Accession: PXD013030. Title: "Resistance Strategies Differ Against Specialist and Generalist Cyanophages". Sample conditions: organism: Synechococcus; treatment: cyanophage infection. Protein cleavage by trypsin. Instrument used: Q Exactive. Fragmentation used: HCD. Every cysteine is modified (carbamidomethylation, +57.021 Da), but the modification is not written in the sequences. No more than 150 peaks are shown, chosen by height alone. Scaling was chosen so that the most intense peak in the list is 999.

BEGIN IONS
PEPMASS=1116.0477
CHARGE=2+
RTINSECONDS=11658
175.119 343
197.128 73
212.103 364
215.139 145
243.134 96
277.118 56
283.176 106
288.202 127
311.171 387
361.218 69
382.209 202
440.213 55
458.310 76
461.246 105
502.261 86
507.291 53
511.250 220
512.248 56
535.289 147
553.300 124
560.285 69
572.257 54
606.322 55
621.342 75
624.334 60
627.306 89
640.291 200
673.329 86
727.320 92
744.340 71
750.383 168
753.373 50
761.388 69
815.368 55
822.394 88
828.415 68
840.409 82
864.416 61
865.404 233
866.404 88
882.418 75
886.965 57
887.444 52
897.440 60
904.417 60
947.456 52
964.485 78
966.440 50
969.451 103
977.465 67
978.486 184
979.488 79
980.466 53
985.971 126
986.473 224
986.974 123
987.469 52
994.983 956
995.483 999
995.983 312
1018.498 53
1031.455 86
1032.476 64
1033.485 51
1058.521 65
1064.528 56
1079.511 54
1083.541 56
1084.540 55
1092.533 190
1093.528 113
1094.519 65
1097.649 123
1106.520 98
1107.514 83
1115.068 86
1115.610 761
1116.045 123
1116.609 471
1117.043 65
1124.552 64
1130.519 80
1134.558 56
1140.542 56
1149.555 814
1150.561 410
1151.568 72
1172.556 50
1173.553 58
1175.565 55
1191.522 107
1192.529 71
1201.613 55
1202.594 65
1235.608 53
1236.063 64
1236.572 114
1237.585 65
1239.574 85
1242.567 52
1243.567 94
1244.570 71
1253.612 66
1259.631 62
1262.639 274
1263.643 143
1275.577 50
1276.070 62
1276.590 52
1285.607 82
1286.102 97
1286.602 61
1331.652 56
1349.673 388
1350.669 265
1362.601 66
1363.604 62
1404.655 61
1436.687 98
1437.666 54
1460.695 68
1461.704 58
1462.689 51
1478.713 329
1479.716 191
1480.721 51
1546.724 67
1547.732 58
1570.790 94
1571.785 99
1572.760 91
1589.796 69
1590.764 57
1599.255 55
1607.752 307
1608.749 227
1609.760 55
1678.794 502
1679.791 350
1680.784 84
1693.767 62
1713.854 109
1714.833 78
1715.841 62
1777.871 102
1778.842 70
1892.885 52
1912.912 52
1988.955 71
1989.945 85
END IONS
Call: EIPNVAEESLGNLDEM(diox)GIIR [90%]
Mods: dioxidation on M16
Molecular formula: C93H155N25O36S
Precursor error: +0.9 ppm
Neutral mass: 2230.081 Da
Residues whose order the peaks leave open: E1-I2, P3-N4, G17-I18
Explained peaks: y1 = 175.119, int PN = 212.103, a2 = 215.139, b2 = 243.134, y2 = 288.202, int PNV = 311.171, int PNVA = 382.209, y4 = 458.310, int PNVAE = 511.250, b5-H2O = 535.289, b5 = 553.300, b6-H2O = 606.322, y5 = 621.342, b6 = 624.334, int PNVAEE = 640.291, y6 = 750.383, b7 = 753.373, b8-H2O = 864.416, y7 = 865.404, y7 M+1 = 866.404, b8 = 882.418, b9 = 969.451, y8 = 978.486, y8 M+1 = 979.488, y18-H2O++ = 985.971, y18-NH3++ = 986.473, y18-NH3++ M+1 = 986.974, y18-NH3++ M+2 = 987.469, y18++ = 994.983, y18++ M+1 = 995.483, y18++ M+2 = 995.983, b10-H2O = 1064.528, y9 = 1092.533, y9 M+1 = 1093.528, precursor++ = 1116.045, y10 = 1149.555, y10 M+1 = 1150.561, y10 M+2 = 1151.568, b12-NH3 = 1236.572, b12-NH3 M+1 = 1237.585, y11 = 1262.639, y11 M+1 = 1263.643, y12-H2O = 1331.652, y12 = 1349.673, y12 M+1 = 1350.669, y13-H2O = 1460.695, y13-H2O M+1 = 1461.704, y13 = 1478.713, y13 M+1 = 1479.716, y13 M+2 = 1480.721, y14 = 1607.752, y14 M+1 = 1608.749, y14 M+2 = 1609.760, y15 = 1678.794, y15 M+1 = 1679.791, y15 M+2 = 1680.784, y16 = 1777.871, y18 = 1988.955, y18 M+1 = 1989.945